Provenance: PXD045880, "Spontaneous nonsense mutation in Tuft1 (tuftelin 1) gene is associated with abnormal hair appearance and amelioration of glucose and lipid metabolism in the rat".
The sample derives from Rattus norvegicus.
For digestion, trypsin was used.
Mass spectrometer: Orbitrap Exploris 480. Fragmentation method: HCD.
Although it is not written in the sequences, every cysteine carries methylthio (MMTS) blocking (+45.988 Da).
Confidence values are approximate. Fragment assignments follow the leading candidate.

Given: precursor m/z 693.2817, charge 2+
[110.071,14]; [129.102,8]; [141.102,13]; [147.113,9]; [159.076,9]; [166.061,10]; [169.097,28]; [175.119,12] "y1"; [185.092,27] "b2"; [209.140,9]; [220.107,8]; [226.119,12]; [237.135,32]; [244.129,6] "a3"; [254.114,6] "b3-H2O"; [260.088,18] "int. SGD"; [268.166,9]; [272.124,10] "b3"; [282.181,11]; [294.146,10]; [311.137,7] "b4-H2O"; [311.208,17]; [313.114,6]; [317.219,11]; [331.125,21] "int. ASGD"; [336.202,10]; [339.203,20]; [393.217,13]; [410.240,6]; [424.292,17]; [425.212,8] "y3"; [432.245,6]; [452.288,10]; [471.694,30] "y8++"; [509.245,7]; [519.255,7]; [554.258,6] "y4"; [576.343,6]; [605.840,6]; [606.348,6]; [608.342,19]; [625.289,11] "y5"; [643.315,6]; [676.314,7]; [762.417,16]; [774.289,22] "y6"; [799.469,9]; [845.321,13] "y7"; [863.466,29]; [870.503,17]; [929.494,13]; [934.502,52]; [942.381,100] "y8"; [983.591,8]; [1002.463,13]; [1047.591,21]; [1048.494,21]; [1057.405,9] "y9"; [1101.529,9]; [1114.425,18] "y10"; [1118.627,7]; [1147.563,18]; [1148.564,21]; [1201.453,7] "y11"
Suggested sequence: [+42.0106]-AASGDPACAESYR
Estimated probability: 99%
Monoisotopic mass: 1384.5388 Da | Precursor mass error: +7.3 ppm | Protein: Adenylosuccinate lyase (Adsl, A6HSY1) | Position in protein: 2-14 | Organism: Rattus norvegicus | Stretches of unproven order: A1-A2, S11-Y12